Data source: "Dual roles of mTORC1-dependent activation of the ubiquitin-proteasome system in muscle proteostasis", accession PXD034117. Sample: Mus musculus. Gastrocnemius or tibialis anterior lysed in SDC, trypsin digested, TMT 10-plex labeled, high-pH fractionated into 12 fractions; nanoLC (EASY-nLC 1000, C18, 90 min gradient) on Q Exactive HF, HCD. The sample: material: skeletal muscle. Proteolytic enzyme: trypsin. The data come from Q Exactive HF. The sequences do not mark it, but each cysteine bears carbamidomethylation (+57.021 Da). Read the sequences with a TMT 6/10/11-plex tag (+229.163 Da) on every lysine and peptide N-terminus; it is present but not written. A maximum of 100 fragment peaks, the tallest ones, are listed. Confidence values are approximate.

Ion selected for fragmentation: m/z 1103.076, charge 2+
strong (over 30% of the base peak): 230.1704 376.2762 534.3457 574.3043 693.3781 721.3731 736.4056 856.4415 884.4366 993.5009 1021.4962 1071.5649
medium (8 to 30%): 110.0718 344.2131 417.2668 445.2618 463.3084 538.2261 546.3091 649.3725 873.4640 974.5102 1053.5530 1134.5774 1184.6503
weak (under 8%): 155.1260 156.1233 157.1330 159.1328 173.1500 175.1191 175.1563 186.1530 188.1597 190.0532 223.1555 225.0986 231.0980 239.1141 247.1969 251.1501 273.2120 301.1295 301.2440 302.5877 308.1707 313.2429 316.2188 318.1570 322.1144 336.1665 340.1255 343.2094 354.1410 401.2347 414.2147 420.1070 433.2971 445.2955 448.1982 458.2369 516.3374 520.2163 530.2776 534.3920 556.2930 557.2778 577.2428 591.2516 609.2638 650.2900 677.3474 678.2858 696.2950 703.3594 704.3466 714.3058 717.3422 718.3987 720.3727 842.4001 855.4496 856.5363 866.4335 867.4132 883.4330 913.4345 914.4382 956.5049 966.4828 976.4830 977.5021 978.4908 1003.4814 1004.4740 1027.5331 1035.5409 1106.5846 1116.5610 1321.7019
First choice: NTEFYHIPTHSDASK
Certainty: almost certain, 99%
Modified residues: only the fixed ones | Elemental formula: C93[13C]8H151N23[15N]2O30 | Theoretical neutral mass: 2204.1268 Da | Intensity explained: 89% | Bonds covered: 14 of 14 | Protein match: PDZ and LIM domain protein 5 (Pdlim5, Q8CI51) | Residues: 247-261 | Species: Mus musculus | Residues the ladder does not order: none
Peak identities: {"721.3731": "b4", "1071.5649": "y8", "884.4366": "b5", "1021.4962": "b6", "574.3043": "b3", "230.1704": "tag ion", "534.3457": "y3", "993.5009": "a6", "856.4415": "y6-NH3", "736.4056": "y5", "693.3781": "a4", "376.2762": "y1", "110.0718": "immonium H", "344.2131": "b1", "463.3084": "y2", "873.4640": "y6", "445.2618": "b2", "649.3725": "y4", "546.3091": "a3", "1053.5530": "y8-H2O", "1134.5774": "b7", "417.2668": "a2", "974.5102": "y7", "538.2261": "internal PTHSD", "1184.6503": "y9", "448.1982": "internal FYH", "316.2188": "a1", "1106.5846": "a7", "609.2638": "internal PTHSDA", "223.1555": "internal HI-CO", "301.1295": "internal YH", "1004.4740": "b6-NH3", "1003.4814": "b6-H2O", "556.2930": "b3-H2O", "340.1255": "internal HSD", "855.4496": "y6-H2O", "704.3466": "b4-NH3", "1321.7019": "y10", "867.4132": "b5-NH3", "251.1501": "internal HI", "718.3987": "y5-H2O", "866.4335": "b5-H2O", "445.2955": "y2-H2O", "703.3594": "b4-H2O", "516.3374": "y3-H2O", "1116.5610": "b7-H2O", "225.0986": "internal HS", "577.2428": "internal EFYH", "956.5049": "y7-H2O", "414.2147": "internal YHI", "318.1570": "internal PTH-H2O", "239.1141": "internal TH", "336.1665": "internal PTH", "322.1144": "internal HSD-H2O", "557.2778": "b3-NH3", "231.0980": "internal TE"}